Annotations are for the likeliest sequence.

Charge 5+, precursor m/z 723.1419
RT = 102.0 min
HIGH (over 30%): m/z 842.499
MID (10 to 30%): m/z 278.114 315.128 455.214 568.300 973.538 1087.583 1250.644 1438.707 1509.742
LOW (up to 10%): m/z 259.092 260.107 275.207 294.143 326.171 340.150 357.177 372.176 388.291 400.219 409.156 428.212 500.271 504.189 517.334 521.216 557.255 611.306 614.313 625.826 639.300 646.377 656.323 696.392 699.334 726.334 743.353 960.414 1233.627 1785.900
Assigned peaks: y2 (275.207), y3 (388.291), y4 (517.334), y5 (646.377), y7 (842.499), y8 (973.538), y9 (1087.583), y10 (1250.644), y10^2 (625.826), y12 (1438.707), y13 (1509.742), b3 (315.128), b4 (428.212), b5 (557.255), b6 (656.323), b7 (743.353), y10-NH3 (1233.627), b6-NH3 (639.300), b7-NH3 (726.334), a4 (400.219), internal-EE (259.092), internal-MAG (260.107), internal-YN (278.114), internal-PVE (326.171), internal-ENL (357.177), internal-ELE (372.176), internal-MYN (409.156), internal-PVEE (455.214), internal-EKEL (500.271), internal-PVEEI (568.300), internal-PVEEIK (696.392)
Likeliest peptide: AENLEVSEEEVEKELENMAGMYNMPVEEIKK (99%)
Chemical formula: C153H247N37O57S3 | Monoisotopic mass: 3610.6729 Da | Share of listed intensity explained: 90% | Bond coverage: 15 of 30 | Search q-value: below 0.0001 | Taxon: Priestia megaterium | Measured neutral mass: 3610.673 Da

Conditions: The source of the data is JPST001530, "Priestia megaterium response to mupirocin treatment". The origin of the sample is Priestia megaterium NBRC 15308 = ATCC 14581. The study examines the expression of two isoleucyl-tRNA synthetase genes (ileS1, constitutive; ileS2, stress-induced and conferring mupirocin resistance) in Priestia megaterium. Cells were grown under control conditions and with mupirocin, and their proteomes were analysed. The digestion used trypsin. Instrument | Q Exactive.